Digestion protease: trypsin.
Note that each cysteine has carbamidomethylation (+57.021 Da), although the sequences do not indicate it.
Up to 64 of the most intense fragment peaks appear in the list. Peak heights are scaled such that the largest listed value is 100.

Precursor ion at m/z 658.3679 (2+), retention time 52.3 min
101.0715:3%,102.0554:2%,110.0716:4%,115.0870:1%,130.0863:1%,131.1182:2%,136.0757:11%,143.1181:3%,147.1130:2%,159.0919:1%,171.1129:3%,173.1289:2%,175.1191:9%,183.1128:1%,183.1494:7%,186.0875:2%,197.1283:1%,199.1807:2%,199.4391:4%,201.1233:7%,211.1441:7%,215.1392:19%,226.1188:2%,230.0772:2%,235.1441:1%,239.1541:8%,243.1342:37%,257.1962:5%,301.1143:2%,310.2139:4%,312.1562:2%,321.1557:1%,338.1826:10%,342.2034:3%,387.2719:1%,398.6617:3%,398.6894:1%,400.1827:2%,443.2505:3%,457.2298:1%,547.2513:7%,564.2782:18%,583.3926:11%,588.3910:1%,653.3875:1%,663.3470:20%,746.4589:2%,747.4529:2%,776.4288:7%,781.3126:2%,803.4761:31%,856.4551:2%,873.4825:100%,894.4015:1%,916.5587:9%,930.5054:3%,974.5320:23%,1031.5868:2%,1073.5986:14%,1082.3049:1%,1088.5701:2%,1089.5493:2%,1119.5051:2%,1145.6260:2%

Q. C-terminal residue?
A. That is arginine (R).

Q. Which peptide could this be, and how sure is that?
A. LEVTPIVPEYR - confident, 99%

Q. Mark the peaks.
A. 102.0554 -> imm E | 136.0757 -> imm Y | 173.1289 -> int. VT-CO | 175.1191 -> y(1)+ | 183.1128 -> int. VT-H2O | 183.1494 -> int. PI-CO | 197.1283 -> int. VP | 201.1233 -> int. VT | 211.1441 -> int. PI | 215.1392 -> a(2)+ | 243.1342 -> b(2)+ | 310.2139 -> int. PIV | 321.1557 -> y(2)-NH3+ | 338.1826 -> y(2)+ | 342.2034 -> b(3)+ | 443.2505 -> b(4)+ | 547.2513 -> y(4)-NH3+ | 564.2782 -> y(4)+ | 653.3875 -> b(6)+ | 663.3470 -> y(5)+ | 776.4288 -> y(6)+ | 856.4551 -> y(7)-NH3+ | 873.4825 -> y(7)+ | 974.5320 -> y(8)+ | 1073.5986 -> y(9)+

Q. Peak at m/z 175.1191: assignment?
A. m/z 175.1191 is identified as y(1)+, representing the last residue (R), charge 1+.

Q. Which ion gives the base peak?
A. The peak at m/z 873.4825 is y(7)+: the last 7 residues (PIVPEYR), charge 1+.

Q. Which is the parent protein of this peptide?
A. Nesprin-1 (A0A5K4FED1), residues 2263 to 2273 (shared; other genes: 2).